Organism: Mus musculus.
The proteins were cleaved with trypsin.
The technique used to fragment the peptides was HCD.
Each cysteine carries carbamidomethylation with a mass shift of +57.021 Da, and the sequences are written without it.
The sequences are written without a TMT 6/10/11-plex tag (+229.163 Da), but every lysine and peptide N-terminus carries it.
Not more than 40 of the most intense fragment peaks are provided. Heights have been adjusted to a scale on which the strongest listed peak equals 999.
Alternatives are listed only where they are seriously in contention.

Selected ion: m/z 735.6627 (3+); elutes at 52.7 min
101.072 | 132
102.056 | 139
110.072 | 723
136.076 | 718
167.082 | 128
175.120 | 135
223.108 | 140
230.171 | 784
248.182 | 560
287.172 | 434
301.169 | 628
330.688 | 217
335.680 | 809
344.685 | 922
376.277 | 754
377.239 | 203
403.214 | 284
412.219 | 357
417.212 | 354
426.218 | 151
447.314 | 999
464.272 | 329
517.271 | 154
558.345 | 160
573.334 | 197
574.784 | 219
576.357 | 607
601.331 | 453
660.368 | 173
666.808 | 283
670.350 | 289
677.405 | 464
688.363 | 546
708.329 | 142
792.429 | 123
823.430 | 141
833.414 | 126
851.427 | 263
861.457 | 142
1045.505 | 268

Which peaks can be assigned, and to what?
y1 +K at 376.277; y2 +A at 447.314; y3 +E at 576.357; y4 +T at 677.405; y5 +D at 792.429; b1 +F at 377.239; b2 +S at 464.272; b3 +H at 601.331; b3++ at 301.169; b4 +S at 688.363; b4++ at 344.685; b5 +Y at 851.427; b5++ at 426.218; y3-H2O at 558.345; y6-H3PO4 at 861.457; b4-H2O at 670.350; b4-H2O++ at 335.680; b5-H2O at 833.414; b5-H2O++ at 417.212; b7-H3PO4++ at 517.271; b8-H3PO4++ at 574.784; a3 at 573.334; a4 at 660.368; a5 at 823.430; immonium E at 102.056; immonium H at 110.072; immonium Y at 136.076; whole tag at 230.171

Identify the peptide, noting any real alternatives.
FSHSYLS[+79.9663]DS[+79.9663]DTEAK
ID confidence: near certain, 99%

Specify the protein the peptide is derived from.
Unconventional myosin-XVIIIa (Myo18a, Q9JMH9), residues 2031 to 2044.